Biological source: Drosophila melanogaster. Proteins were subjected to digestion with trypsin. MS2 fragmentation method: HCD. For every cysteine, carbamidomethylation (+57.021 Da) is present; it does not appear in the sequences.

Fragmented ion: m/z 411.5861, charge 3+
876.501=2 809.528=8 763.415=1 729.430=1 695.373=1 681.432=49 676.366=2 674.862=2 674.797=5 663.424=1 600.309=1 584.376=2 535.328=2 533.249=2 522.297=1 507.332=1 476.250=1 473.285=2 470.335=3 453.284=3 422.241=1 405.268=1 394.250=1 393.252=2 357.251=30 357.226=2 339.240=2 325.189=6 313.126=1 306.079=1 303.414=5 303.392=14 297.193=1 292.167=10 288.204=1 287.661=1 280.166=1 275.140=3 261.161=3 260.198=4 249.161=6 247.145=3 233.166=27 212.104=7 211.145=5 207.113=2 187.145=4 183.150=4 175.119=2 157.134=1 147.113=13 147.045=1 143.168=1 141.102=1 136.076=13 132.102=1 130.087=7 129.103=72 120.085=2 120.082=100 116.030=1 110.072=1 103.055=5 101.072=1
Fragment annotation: 147.11 -> y1, 260.20 -> y2, 357.25 -> y3, 470.34 -> y4, 584.38 -> y5, 681.43 -> y6, 809.53 -> y7, 405.27 -> y7^2, 261.16 -> b2, 325.19 -> b5^2, 763.42 -> b6, 876.50 -> b7, 129.10 -> y1-H2O, 130.09 -> y1-NH3, 339.24 -> y3-H2O, 233.17 -> a2, 183.15 -> int. IP-CO, 211.15 -> int. IP, 212.10 -> int. PN, 292.17 -> int. YK, 422.24 -> int. PNIP, 453.28 -> int. KPNI, 535.33 -> int. PNIPL, 120.08 -> imm. F, 136.08 -> imm. Y
Peptide candidates:
1) FLYKPNIPLK 99%
Mods: none | Chemical formula: C62H97N13O13 | Calculated monoisotopic mass: 1231.7329 Da | Precursor error: +2.9 ppm | Backbone bonds with an ion: 8 of 9 | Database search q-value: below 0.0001 | Protein's organism: Drosophila melanogaster | Order not shown by the fragments: F1-L2